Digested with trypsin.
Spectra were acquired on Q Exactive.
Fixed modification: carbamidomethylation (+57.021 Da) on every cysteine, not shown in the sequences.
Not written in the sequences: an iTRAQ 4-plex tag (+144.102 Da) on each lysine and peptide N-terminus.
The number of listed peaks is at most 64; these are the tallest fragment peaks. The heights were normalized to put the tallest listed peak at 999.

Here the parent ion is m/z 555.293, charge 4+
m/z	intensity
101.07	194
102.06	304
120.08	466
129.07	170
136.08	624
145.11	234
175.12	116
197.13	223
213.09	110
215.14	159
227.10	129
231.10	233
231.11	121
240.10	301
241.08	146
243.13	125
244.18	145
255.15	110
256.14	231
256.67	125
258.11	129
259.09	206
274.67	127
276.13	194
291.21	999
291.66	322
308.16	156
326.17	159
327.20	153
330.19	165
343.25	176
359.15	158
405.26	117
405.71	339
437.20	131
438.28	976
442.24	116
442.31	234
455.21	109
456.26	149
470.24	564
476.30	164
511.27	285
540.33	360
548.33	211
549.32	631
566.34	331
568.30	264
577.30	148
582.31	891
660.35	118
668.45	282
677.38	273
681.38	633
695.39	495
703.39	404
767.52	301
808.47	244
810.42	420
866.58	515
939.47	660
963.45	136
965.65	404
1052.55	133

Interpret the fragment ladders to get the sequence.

Since the precursor at m/z 555.293 has charge 4+, its neutral mass is 2217.143 Da.

With water plus a proton (19.018) as the starting point, the y ladder from the C-terminus reads:
y1 291.21: +272.19 = K(+144.10)
y2 438.28: +147.07 = F
y3 566.34: +128.06 = Q
y4 695.39: +129.05 = E
y5 808.47: +113.08 = L/I
Whole peptide (MH+) minus the last y ion: 1409.68 = a gap (residues unknown)

Series: b; read from: N-terminus; start: a proton (1.007):
b 511.27: +510.26 = a gap (residues unknown)
b 582.31: +71.04 = A
b 681.38: +99.07 = V
b 810.42: +129.04 = E
b 939.47: +129.05 = E
b 1052.55: +113.08 = L/I

b 1052.55 plus y 808.47 differs from the neutral mass plus two protons by 358.14 = a gap (residues unknown)

These steps get as far as [gap 510.26]AVEEL[gap 358.14]LEQFK, leaving the gaps open. L stands for leucine or isoleucine, which have the same mass.

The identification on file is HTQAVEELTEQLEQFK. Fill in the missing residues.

- (itraq4)-HTQ: calculated 510.267, observed 510.26
- TEQ: calculated 358.149, observed 358.14
Calculated mass 2217.152 Da; observed 2217.143 Da.

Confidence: very strong
Marked peaks:
291.21 y1
438.28 y2
582.31 b4
939.47 b7
681.38 b5
549.32 y3-NH3
470.24 b7++
695.39 y4
120.08 imm(F)
810.42 b6
405.71 b6++
566.34 y3
291.66 b4++
102.06 imm(E)
240.10 internal EQ-H2O
511.27 b3
677.38 y4-H2O
568.30 b9-H2O++
808.47 y5
145.11 intact tag
231.10 internal TE
256.14 b3++
197.13 internal LT-H2O
548.33 y3-H2O
259.09 internal EE
276.13 internal QF
101.07 imm(Q)
215.14 internal LT
359.15 internal TEQ
577.30 b9++
241.08 internal EE-H2O
1052.55 b8
258.11 internal EQ
243.13 internal EL
213.09 internal TE-H2O